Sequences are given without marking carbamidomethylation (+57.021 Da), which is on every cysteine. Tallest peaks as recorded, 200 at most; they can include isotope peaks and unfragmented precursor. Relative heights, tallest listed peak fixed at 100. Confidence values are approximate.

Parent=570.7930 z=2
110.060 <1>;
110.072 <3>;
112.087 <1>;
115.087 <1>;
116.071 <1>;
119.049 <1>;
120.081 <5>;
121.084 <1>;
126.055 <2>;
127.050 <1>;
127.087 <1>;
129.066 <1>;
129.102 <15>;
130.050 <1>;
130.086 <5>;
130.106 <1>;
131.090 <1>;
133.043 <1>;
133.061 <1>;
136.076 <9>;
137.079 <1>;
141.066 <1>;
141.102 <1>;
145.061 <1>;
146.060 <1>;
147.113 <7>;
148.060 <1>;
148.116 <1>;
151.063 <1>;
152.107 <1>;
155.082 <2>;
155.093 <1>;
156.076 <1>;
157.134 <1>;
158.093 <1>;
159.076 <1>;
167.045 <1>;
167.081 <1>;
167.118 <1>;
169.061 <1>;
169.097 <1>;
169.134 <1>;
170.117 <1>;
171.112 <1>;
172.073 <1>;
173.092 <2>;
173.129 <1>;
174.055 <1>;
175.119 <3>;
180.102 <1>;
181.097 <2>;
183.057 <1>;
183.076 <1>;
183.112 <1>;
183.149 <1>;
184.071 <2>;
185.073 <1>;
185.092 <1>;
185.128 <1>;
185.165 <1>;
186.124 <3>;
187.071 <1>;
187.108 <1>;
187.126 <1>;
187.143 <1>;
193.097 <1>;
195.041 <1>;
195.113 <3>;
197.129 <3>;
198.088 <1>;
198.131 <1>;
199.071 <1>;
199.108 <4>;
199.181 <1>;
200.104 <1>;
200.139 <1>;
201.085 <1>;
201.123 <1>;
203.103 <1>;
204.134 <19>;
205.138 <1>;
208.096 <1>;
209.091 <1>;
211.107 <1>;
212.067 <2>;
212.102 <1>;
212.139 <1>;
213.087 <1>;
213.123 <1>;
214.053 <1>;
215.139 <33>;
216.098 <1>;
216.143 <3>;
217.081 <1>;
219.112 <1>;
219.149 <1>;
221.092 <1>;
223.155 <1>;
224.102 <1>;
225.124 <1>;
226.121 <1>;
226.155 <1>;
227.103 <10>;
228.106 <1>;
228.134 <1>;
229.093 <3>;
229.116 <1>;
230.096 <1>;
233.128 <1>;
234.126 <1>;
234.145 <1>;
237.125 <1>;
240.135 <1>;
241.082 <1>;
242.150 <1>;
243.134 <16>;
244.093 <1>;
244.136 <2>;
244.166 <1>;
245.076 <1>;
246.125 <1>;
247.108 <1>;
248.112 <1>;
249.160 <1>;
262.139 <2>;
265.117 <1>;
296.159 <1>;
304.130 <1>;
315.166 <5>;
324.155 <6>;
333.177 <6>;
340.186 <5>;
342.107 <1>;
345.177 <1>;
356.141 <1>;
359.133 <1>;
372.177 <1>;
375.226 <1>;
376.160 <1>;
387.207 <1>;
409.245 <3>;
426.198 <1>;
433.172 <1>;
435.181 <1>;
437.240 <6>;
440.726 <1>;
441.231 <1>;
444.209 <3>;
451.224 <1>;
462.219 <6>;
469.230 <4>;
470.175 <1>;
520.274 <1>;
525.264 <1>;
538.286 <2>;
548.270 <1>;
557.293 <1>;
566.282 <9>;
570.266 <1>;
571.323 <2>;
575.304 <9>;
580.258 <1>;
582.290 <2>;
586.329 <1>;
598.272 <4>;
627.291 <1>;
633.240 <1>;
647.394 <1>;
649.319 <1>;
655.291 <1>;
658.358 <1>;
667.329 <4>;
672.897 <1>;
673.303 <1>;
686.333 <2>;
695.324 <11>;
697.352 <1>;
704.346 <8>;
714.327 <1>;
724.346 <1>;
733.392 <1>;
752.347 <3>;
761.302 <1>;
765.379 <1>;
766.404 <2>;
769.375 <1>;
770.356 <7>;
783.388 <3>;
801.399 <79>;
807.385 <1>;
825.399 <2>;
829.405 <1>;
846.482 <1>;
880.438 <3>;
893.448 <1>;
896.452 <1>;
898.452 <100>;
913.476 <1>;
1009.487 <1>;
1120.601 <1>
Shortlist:
  LEPPEIEEGK	very strong
Precursor error: +0.4 ppm
Backbone bonds with an ion: 8 of 9
Measured neutral mass: 1139.571 Da
Order not shown by the fragments: L1-E2
Ion assignments:
y1-H2O: 129.102
y1-NH3: 130.086
y1-H2O isotope: 130.106
y1-NH3 isotope: 131.090
y1: 147.113
y1 isotope: 148.116
internal EG-CO: 159.076
internal PP-CO: 167.118
internal EG-H2O: 169.061
y2-H2O: 186.124
internal EG: 187.071
y2-NH3: 187.108
y2-H2O isotope: 187.126
internal PP: 195.113
internal EP-CO: 199.108
y2: 204.134
y2 isotope: 205.138
internal EP-H2O: 209.091
a2: 215.139
a2 isotope: 216.143
b2-H2O: 225.124
internal EP: 227.103
internal EP isotope: 228.106
b2: 243.134
b2 isotope: 244.136
y3-H2O: 315.166
internal EPP: 324.155
y3: 333.177
b3: 340.186
internal EIE: 372.177
a4: 409.245
b4: 437.240
y8-H2O++: 440.726
y8-H2O++ isotope: 441.231
y4-H2O: 444.209
y4: 462.219
internal PEIE: 469.230
a5: 538.286
b5-H2O: 548.270
y5-H2O: 557.293
b5: 566.282
y5: 575.304
internal PEIEE: 598.272
internal PEIEEG: 655.291
y6-H2O: 686.333
internal PPEIEE: 695.324
y6: 704.346
y7-H2O: 783.388
y7: 801.399
y8-H2O: 880.438
y8: 898.452
y9-H2O: 1009.487

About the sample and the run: Species listed for the study: Spodoptera frugiperda and Trichoplusia ni. Recorded for this sample: strain: Sf21; material: cells; extract: tryptic peptides, high pH reversed-phase prefractionated; method: MaxQuant Andromeda peak list, HCD FTMS. The proteins were cleaved with trypsin. Fragment peaks have been charge-reduced to 1+ wherever their charge could be determined.